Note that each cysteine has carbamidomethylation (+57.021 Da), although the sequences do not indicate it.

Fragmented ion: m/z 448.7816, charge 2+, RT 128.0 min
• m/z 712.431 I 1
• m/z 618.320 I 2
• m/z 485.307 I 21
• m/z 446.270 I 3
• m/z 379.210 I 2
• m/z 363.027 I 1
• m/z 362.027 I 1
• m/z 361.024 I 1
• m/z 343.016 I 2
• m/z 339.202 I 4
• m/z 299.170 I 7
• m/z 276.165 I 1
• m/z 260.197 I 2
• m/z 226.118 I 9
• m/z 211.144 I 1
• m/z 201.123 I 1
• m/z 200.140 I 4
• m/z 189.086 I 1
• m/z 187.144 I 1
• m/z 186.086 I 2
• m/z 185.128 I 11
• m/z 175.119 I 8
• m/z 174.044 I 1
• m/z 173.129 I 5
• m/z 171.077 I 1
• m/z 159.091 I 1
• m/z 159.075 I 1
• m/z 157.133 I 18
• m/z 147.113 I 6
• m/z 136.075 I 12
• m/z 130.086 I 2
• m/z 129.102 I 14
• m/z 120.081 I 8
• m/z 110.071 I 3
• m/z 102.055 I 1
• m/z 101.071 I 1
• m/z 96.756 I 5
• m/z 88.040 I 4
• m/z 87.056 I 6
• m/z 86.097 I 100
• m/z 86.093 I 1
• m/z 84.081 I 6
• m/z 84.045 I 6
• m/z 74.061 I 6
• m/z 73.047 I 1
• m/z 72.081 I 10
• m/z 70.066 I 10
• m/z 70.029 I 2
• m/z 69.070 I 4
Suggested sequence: IANIPQIK
Chance of being right: 95%
Runners-up: nothing close
Elemental formula: C41H73N11O11; Matched intensity: 70%; Bond coverage: 5 of 7; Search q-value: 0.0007; Observed mass: 895.549 Da
Interpreted peaks: 70.066 = Imm-P; 84.045 = Imm-Q-NH3; 84.081 = Imm-K-NH3; 86.097 = Imm-L/I; 87.056 = Imm-N; 101.071 = Imm-Q; 129.102 = y(1)-H2O; 130.086 = y(1)-NH3; 147.113 = y(1); 157.133 = a(2); 185.128 = b(2); 186.086 = int. AN; 211.144 = int. IP; 226.118 = int. PQ; 260.197 = y(2); 299.170 = b(3); 339.202 = int. IPQ; 485.307 = y(4); 712.431 = y(6)

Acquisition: The specimen is from Trichoplax sp. H2. Recorded for this sample: material: whole animals. The proteins underwent trypsin digestion. Instrument = Q Exactive; fragmentation = HCD.